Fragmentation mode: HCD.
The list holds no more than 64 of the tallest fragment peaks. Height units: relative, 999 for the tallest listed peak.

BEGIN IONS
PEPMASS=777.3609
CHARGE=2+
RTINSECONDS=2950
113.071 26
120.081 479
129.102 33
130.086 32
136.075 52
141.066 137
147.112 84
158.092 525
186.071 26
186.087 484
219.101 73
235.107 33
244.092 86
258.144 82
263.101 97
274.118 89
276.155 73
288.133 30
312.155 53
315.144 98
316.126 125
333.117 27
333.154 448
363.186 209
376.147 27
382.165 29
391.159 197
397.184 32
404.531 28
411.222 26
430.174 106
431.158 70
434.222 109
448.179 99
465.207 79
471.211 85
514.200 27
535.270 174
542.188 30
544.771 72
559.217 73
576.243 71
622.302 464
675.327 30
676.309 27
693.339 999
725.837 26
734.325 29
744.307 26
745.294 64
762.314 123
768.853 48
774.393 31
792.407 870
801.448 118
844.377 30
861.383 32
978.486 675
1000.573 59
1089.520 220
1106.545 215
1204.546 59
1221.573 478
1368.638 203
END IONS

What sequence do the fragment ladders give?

The precursor has m/z 777.3609 and charge 2+, which gives a neutral mass of 1552.707 Da.

The y-ion series, read from the C-terminus, with a start of 19.018 (water plus a proton):
y1 147.112: +128.094 = K
y2 276.155: +129.043 = E
y3 363.186: +87.031 = S
y4 434.222: +71.036 = A
y5 535.270: +101.048 = T
y6 622.302: +87.032 = S
y7 693.339: +71.037 = A
y8 792.407: +99.068 = V
y9 978.486: +186.079 = W
y10 1106.545: +128.059 = Q
y11 1221.573: +115.028 = D
y12 1368.638: +147.065 = F
Step from the last y ion to MH+: 185.08 = a gap, perhaps A + N, or G + Q

b ions, from the N-terminus, starting at a proton (1.007):
b2 186.087: +185.080 = a gap, perhaps A + N, or G + Q
b3 333.154: +147.067 = F
b4 448.179: +115.025 = D
b5 576.243: +128.064 = Q
b6 762.314: +186.071 = W
b7 861.383: +99.069 = V

Partial sequence: [185.080]FDQWVASTASEK.

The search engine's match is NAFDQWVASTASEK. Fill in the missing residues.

NA accounts for the 185.080 gap (calc. 185.080).
The whole peptide comes to 1552.716 Da, against 1552.707 measured.

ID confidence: 0.99
Assignments:
y7: 693.339
y8: 792.407
y9: 978.486
a2: 158.092
b2: 186.087
immonium F: 120.081
y11: 1221.573
y6: 622.302
b3: 333.154
y10-NH3: 1089.520
y10: 1106.545
y3: 363.186
y12: 1368.638
int FDQ: 391.159
y5: 535.270
b3-NH3: 316.126
b6: 762.314
y4: 434.222
b4-H2O: 430.174
b4: 448.179
b3-H2O: 315.144
int FD: 263.101
int DQ: 244.092
y1: 147.112
y2-H2O: 258.144
y2: 276.155
b5-NH3: 559.217
y10-H2O^2: 544.771
b5: 576.243
b4-NH3: 431.158
b6-NH3: 745.294
y11-NH3: 1204.546
p-NH3^2: 768.853
int FD-CO: 235.107
y1-H2O: 129.102
b7: 861.383
y1-NH3: 130.086
y8-H2O: 774.393
y7-H2O: 675.327
a6: 734.325
y7-NH3: 676.309
b6-H2O: 744.307